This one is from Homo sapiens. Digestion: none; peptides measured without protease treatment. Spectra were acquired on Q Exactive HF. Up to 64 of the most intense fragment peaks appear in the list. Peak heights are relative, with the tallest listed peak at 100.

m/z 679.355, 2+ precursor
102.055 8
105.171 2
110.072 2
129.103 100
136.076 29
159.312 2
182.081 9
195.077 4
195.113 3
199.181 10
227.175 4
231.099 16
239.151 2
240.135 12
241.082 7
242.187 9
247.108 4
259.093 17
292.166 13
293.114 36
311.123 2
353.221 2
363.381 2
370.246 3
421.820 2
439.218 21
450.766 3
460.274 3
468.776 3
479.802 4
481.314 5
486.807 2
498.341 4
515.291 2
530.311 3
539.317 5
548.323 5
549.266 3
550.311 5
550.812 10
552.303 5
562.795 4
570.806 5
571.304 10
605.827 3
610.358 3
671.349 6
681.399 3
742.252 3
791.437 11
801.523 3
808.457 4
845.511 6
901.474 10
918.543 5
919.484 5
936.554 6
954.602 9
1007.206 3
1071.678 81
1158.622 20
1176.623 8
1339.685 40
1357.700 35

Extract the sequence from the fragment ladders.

With m/z 679.355 and charge 2+, the precursor has a neutral mass of 1356.695 Da.

y series, reading in from the C-terminus, initial value water plus a proton (19.018):
y1 182.081: +163.063 = Y
y2 311.123: +129.042 = E
y3 439.218: +128.095 = K
y4 552.303: +113.085 = L/I
y6 808.457: +256.154 = a gap that fits K + Q (order open)
y7 936.554: +128.097 = K
From the last y ion to the whole peptide (MH+): 421.15 = a gap that this step does not resolve

b ladder, starting at 1.007 for a proton, read from the N-terminus:
b2 259.093: +258.086 = maybe E + E
b ion 919.484: +660.391 = a gap that this step does not resolve
b ion 1176.623: +257.139 = a gap that fits E + K, or R + T (order open)
Final b -> MH+ less water: 163.07 = Y

The complement of y 936.554 lies 163.06 from b 259.093: Y

Sequence with mass gaps: [258.086]YK[256.154]LKEY. Any L could be I.

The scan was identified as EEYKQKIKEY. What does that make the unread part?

The gap of 258.086 is EE, calculated 258.085.
The gap of 256.154 is QK, calculated 256.154.
Its calculated mass is 1356.693 Da, and the precursor gives 1356.695.

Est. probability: 99%
Matched peaks:
y2-H2O: 293.11
p: 1357.70
imm. Y: 136.08
y3: 439.22
b9-H2O: 1158.62
b2: 259.09
a2: 231.10
y6-NH3: 791.44
b7-H2O: 901.47
y1: 182.08
b9: 1176.62
a1: 102.06
b2-H2O: 241.08
y7: 936.55
y8++: 550.31
int(YKQK): 548.32
b7: 919.48
y4: 552.30
y7-H2O: 918.54
int(KQKI): 498.34
y6: 808.46
y9-H2O++: 605.83
int(QKI): 370.25
int(EYKQ): 549.27
y7++: 468.78
y2: 311.12
b8-H2O++: 515.29